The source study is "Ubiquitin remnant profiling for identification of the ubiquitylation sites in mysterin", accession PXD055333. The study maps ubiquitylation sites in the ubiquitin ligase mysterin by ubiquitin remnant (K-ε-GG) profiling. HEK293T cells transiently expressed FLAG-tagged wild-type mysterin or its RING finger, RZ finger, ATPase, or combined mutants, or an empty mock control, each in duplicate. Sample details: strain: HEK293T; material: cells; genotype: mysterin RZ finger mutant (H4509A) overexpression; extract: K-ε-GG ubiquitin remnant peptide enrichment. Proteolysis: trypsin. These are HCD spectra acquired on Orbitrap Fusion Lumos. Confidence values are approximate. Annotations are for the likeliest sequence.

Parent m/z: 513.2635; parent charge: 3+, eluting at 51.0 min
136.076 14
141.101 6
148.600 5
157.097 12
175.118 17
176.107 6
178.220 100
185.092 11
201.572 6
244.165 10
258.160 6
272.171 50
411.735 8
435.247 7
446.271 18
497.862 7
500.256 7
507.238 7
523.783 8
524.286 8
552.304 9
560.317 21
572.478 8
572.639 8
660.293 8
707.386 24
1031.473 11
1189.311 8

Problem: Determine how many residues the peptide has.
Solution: Its length is 13 residues.

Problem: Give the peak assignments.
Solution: y1 +R (175.12), y4 +SAI (446.27), y5 +N (560.32), y6 +F (707.39), y8++ +PK[GG] (523.78), y9++ +G (552.30), b2 +SP (185.09), a2 (157.10), imm(Y) (136.08), y8++ isotope (524.29)

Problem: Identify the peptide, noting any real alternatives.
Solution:
1) SPYSGPK[GG]FNSAIR: very strong, 99%

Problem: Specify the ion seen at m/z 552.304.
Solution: You are looking at y9++ at m/z 552.304, which corresponds to the last 9 residues (GPKFNSAIR), charge 2+.

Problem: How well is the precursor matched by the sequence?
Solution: +0.1 ppm, based on a calculated m/z of 513.2634.

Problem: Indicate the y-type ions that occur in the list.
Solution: y1, y4, y5, y6, y8 and y9.

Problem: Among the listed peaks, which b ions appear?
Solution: b2.